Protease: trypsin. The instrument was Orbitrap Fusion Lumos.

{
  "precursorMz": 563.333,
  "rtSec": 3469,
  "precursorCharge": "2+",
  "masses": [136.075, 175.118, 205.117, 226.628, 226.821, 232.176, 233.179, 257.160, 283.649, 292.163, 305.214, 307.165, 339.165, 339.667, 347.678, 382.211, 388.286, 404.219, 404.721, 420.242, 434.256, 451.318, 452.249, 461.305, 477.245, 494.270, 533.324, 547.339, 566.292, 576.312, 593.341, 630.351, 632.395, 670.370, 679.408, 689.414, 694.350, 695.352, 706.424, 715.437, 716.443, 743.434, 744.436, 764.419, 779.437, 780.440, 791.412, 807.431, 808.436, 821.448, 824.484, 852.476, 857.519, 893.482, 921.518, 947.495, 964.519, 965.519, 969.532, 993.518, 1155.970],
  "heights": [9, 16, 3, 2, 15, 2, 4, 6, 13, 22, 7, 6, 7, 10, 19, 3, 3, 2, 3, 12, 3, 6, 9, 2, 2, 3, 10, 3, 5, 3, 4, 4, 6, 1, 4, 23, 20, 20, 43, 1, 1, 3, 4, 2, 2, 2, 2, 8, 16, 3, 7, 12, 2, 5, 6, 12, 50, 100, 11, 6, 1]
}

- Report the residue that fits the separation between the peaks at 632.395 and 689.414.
  The two peaks differ by 57.019; this matches glycine (G), residue mass 57.021.

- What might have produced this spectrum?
  [TMTpro]-DIVGYVR
Confidence: 99%

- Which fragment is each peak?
  706.42 is y6, 689.41 is b4, 175.12 is y1, 852.48 is b5, 420.24 is b1, 533.32 is b2, 136.08 is imm Y, 305.21 is tag ion, 824.48 is a5, 257.16 is y2-NH3, 632.40 is b3, 593.34 is y5, 494.27 is y4, 576.31 is y5-NH3, 477.25 is y4-NH3